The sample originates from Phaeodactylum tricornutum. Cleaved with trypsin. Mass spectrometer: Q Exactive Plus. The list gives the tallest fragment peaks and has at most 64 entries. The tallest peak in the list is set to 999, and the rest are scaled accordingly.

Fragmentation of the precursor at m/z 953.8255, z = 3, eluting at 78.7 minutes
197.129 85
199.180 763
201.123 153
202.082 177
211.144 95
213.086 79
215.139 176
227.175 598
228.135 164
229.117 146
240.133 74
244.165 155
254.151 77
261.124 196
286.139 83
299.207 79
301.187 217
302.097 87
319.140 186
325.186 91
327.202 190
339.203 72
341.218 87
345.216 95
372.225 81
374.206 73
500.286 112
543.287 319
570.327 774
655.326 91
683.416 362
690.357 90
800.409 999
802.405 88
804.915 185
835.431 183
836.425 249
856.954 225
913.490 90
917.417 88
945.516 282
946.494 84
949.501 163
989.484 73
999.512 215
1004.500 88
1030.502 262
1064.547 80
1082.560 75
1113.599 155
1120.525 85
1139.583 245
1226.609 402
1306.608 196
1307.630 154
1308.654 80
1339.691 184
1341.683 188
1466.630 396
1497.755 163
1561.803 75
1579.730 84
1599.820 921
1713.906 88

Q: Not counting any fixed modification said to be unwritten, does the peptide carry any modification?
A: No modification to report.

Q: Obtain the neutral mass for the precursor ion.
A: Mass (neutral) 2858.455 Da, computed as (m/z − 1.00728) × 3.

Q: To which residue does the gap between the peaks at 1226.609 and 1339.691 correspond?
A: Between the peaks lies a gap of 113.082, matching leucine or isoleucine (L/I), for which the residue mass is 113.084.

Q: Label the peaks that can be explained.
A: y2 +PK = 244.165, y3 +G = 301.187, y4 +A = 372.225, y6 +PT = 570.327, y7 +I = 683.416, y9 +FD = 945.516, y10 +H = 1082.560, y11 +G = 1139.583, y12 +S = 1226.609, y13 +L = 1339.691, y15 +PY = 1599.820, y15^2+ = 800.409, y16^2+ +L = 856.954, y17^2+ +L = 913.490, y19^2+ +GD = 999.512, b2 +LL = 227.175, b25^2+ = 1308.654, y5-H2O^2+ = 228.135, y10-H2O = 1064.547, a2 = 199.180, int LS = 201.123, int NS = 202.082, int LP = 211.144, int DL = 229.117, int PY = 261.124, int GDL = 286.139, int EGD = 302.097, int FGN = 319.140, int LPY = 374.206

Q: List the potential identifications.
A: {"LLFGNSTEGDLLPYLSGHFDIPTAGPK": "confident, 99%"}